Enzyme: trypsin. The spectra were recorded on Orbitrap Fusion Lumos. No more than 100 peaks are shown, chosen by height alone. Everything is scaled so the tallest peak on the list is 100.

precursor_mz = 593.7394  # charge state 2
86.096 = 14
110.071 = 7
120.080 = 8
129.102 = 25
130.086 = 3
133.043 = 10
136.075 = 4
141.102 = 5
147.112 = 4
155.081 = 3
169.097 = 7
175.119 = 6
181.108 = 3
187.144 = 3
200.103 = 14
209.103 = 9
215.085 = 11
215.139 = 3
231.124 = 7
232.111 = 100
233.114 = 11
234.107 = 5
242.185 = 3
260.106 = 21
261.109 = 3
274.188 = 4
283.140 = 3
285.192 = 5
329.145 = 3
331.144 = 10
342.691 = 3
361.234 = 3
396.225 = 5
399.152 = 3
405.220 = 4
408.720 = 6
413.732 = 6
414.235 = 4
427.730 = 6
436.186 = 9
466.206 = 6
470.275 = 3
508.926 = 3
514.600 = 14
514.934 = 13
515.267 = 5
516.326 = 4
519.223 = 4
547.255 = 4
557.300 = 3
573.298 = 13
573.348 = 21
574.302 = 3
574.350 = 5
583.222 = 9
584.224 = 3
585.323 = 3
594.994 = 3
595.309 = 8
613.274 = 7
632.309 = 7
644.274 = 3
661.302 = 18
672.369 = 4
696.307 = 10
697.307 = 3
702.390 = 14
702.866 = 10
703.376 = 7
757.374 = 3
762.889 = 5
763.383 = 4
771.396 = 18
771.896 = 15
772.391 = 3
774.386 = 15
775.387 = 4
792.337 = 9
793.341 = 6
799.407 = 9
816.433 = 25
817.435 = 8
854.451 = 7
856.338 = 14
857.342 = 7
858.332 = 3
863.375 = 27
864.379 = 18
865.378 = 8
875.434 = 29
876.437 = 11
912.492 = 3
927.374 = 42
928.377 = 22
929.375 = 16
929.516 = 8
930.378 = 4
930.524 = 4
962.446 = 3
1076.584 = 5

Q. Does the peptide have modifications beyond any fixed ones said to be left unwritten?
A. Yes. Modification(s): carbamidomethylation on C1, carbamidomethylation on C4, oxidation on M6 and carbamidomethylation on C7.

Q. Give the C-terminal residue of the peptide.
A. K (lysine).

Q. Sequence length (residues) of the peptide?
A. 9 residues long.

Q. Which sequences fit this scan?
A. {"C[Carbamidomethyl]VAC[Carbamidomethyl]LM[Oxidation]C[Carbamidomethyl]EK": 0.99}

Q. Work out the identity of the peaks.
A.
| m/z | ion |
|---|---|
| 86.096 | Imm-L/I |
| 129.102 | y1-H2O |
| 130.086 | y1-NH3 |
| 133.043 | a1 |
| 147.112 | y1 |
| 232.111 | a2 |
| 233.114 | a2 isotope |
| 260.106 | b2 |
| 261.109 | b2 isotope |
| 331.144 | b3 |
| 436.186 | y3 |
| 519.223 | y4-CH4SO |
| 583.222 | y4 |
| 584.224 | y4 isotope |
| 632.309 | y5-CH4SO |
| 696.307 | y5 |
| 697.307 | y5 isotope |
| 792.337 | y6-CH4SO |
| 793.341 | y6-CH4SO isotope |
| 856.338 | y6 |
| 857.342 | y6 isotope |
| 863.375 | y7-CH4SO |
| 864.379 | y7-CH4SO isotope |
| 865.378 | y7-CH4SO 2nd isotope |
| 927.374 | y7 |
| 928.377 | y7 isotope |
| 929.375 | y7 2nd isotope |
| 930.378 | y7 3rd isotope |
| 962.446 | y8-CH4SO |
Probably mixed in: AGAITINSNNGR [z=2] - y1 175.119, b3 200.103, b5 414.235, y5 547.255, y6 661.302, y7 774.386, y8 875.434